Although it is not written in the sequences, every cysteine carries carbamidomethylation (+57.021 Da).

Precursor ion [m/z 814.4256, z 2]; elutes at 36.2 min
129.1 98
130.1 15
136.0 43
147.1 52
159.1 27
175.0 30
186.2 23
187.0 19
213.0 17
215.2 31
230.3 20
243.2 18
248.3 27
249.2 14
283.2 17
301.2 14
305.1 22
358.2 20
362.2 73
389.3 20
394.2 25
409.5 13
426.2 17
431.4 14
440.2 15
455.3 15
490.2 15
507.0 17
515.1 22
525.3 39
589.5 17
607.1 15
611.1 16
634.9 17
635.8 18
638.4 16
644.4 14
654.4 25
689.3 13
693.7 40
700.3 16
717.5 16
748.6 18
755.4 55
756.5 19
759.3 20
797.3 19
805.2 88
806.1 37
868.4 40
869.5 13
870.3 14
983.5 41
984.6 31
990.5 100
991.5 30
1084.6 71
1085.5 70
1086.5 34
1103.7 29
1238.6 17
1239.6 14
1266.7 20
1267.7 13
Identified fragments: y1 +K = 147.1 | y2 +T = 248.3 | y4 +GG = 362.2 | y5 +Y = 525.3 | y6 +I = 638.4 | b4 = 426.2 | b5 +Y = 589.5 | b6 +Q = 717.5 | b8^2 +SG = 431.4 | b9 +E = 990.5 | b10 +I = 1103.7 | b11 +Y = 1266.7 | a1 = 129.1 | a2 = 186.2 | a11 = 1238.6 | prec-H2O^2 = 805.2 | imm. Y = 136.0 | b9 13C = 991.5 | b11 13C = 1267.7
Candidates, best first: {"RGLVYQSGEIYGGTK": "firm, 99%"}
Modifications: none; Formula: C72H114N20O23; Calculated mass: 1626.8366 Da; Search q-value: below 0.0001; Stretches of unproven order: R1-V4, S7-G8

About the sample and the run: Species of origin: Mycolicibacterium smegmatis. Whole-cell proteomics of Mycobacterium smegmatis wild type and a nagA deletion mutant grown in 7H9 medium to mid-exponential phase. The study asks how loss of the GlcNAc-6-P deacetylase NagA changes cell wall related protein abundance. Sample details: material: whole cells; medium: Middlebrook 7H9; time: mid-exponential phase (OD600 0.8); genotype: wild type. Cleaved with trypsin. The instrument used was Orbitrap Fusion. Fragment tolerance: 0.5 m/z.